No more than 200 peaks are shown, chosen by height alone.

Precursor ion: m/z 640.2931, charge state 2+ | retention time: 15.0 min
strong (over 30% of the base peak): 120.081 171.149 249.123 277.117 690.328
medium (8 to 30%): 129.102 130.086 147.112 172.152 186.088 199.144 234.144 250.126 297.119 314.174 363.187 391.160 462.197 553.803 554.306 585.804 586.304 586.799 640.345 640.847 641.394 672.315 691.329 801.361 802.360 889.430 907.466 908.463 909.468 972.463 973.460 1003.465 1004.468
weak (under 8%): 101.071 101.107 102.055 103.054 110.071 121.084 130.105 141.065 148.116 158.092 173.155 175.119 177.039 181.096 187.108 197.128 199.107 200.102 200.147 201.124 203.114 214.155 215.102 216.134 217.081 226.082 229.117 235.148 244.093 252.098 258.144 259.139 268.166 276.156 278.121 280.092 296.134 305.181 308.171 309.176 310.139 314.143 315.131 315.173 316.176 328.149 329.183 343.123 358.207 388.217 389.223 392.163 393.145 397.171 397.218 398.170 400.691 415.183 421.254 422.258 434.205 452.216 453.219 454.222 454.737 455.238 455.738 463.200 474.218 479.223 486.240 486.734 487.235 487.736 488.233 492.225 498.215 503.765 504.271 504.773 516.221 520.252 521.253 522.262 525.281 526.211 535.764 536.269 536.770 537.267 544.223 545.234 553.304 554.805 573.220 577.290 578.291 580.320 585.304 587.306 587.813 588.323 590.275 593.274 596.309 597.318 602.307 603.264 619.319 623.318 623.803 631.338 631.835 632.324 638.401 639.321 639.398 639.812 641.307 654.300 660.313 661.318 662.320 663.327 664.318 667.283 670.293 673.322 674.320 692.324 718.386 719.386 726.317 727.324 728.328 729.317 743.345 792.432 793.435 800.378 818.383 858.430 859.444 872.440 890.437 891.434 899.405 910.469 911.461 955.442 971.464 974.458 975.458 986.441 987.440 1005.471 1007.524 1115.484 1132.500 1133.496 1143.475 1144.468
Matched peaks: {"147.112": "y1 +K", "276.156": "y2 +E", "363.187": "y3 +S", "492.225": "y4 +E", "593.274": "y5 +T", "690.328": "y6 +P", "818.383": "y7 +Q", "889.430": "y8 +A", "1003.465": "y9 +N", "1132.500": "y10 +E", "277.117": "b2 +FE", "391.160": "b3 +N", "462.197": "b4 +A", "129.102": "y1-H2O", "130.086": "y1-NH3", "258.144": "y2-H2O", "474.218": "y4-H2O", "672.315": "y6-H2O", "800.378": "y7-H2O", "801.361": "y7-NH3", "400.691": "y7-H2O++", "986.441": "y9-NH3", "1115.484": "y10-NH3", "249.123": "a2", "434.205": "a4", "158.092": "int(NA-CO)", "181.096": "int(PT-H2O)", "186.088": "int(NA)", "199.107": "int(PT)", "200.102": "int(AQ)", "217.081": "int(ES)", "226.082": "int(EN-H2O)", "244.093": "int(EN)", "297.119": "int(ENA-H2O)", "310.139": "int(PTE-H2O)", "314.143": "int(NAQ)", "315.131": "int(ENA)", "328.149": "int(PTE)", "415.183": "int(PTES)", "544.223": "int(PTESE)", "101.071": "immonium Q", "101.107": "immonium K", "102.055": "immonium E", "120.081": "immonium F", "121.084": "immonium F isotope", "130.105": "y1-H2O isotope", "148.116": "y1 isotope", "250.126": "a2 isotope", "278.121": "b2 isotope", "392.163": "b3 isotope", "463.200": "b4 isotope", "673.322": "y6-H2O isotope", "674.320": "y6-H2O 2nd isotope", "691.329": "y6 isotope", "802.360": "y7-NH3 isotope", "890.437": "y8 isotope", "891.434": "y8 2nd isotope", "987.440": "y9-NH3 isotope", "1004.468": "y9 isotope", "1005.471": "y9 2nd isotope", "1133.496": "y10 isotope"}
Peptide: FENAQPTESEK (almost certain)
Chemical formula: C54H82N14O22
Mass error: -0.9 ppm
Explained intensity: 51%
Bond coverage: 10 of 10
Observed mass: 1278.572 Da
Order taken from the database: none

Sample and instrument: This one is from Homo sapiens. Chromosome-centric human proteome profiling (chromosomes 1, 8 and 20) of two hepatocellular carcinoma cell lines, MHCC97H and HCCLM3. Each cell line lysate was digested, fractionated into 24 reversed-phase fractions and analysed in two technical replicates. Conditions of this sample: run type: fraction series; strain: MHCC97H; material: cells; health: hepatocellular carcinoma; method: Q Exactive, data-dependent LC-MS/MS. Precursor fragmentation: HCD.